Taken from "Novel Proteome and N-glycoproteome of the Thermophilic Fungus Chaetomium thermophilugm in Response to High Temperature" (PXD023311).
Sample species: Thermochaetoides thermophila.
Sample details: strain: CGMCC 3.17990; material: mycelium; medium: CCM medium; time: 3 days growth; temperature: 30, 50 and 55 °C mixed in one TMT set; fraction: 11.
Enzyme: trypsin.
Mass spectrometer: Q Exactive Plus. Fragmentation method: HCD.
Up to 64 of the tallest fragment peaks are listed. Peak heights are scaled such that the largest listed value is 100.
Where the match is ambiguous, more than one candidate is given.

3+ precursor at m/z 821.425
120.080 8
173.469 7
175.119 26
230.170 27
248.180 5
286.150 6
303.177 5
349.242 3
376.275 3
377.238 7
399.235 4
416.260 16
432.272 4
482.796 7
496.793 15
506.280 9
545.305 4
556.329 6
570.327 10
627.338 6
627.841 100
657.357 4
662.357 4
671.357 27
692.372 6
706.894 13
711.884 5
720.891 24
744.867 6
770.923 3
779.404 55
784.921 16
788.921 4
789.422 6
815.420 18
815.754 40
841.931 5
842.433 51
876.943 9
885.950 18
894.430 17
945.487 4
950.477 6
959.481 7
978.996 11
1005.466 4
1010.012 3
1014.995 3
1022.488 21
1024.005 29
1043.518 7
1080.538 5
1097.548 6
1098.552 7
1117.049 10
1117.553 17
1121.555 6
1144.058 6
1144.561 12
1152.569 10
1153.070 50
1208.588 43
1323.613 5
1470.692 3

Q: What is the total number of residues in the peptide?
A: Residues: 16.

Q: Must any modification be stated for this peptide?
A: Yes. Modification list: a TMT 6/10/11-plex tag on the N-terminus and a TMT 6/10/11-plex tag on K3.

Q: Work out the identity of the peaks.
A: 175.12 (y1 +R); 303.18 (y2 +Q); 416.26 (y3 +L); 545.31 (y4 +E); 692.37 (y5 +F); 779.40 (y6 +S); 894.43 (y7 +D); 1022.49 (y8 +Q); 1121.56 (y9 +V); 1208.59 (y10 +S); 1323.61 (y11 +D); 1470.69 (y12 +F); 979.00 (y14++ +K[TMT6plex]E); 1043.52 (y15++ +E); 377.24 (b1 +[TMT6plex]-F); 506.28 (b2 +E); 432.27 (b3++ +K[TMT6plex]); 496.79 (b4++ +E); 570.33 (b5++ +F); 627.84 (b6++ +D); 671.36 (b7++ +S); 720.89 (b8++ +V); 784.92 (b9++ +Q); 842.43 (b10++ +D); 885.95 (b11++ +S); 959.48 (b12++ +F); 1024.01 (b13++ +E); 1080.54 (b14++ +L); 286.15 (y2-NH3); 399.24 (y3-NH3); 1005.47 (y8-NH3); 662.36 (b7-H2O++); 711.88 (b8-H2O++); 876.94 (b11-H2O++); 950.48 (b12-H2O++); 1015.00 (b13-H2O++); 349.24 (a1); 815.42 (precursor-H2O+++); 815.75 (precursor-NH3+++); 120.08 (imm. F); 230.17 (intact tag)

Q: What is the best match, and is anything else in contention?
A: [TMT6plex]-FEK[TMT6plex]EFDSVQDSFELQR
Chance of being right: 99%

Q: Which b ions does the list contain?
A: b1, b2, b3, b4, b5, b6, b7, b8, b9, b10, b11, b12, b13 and b14.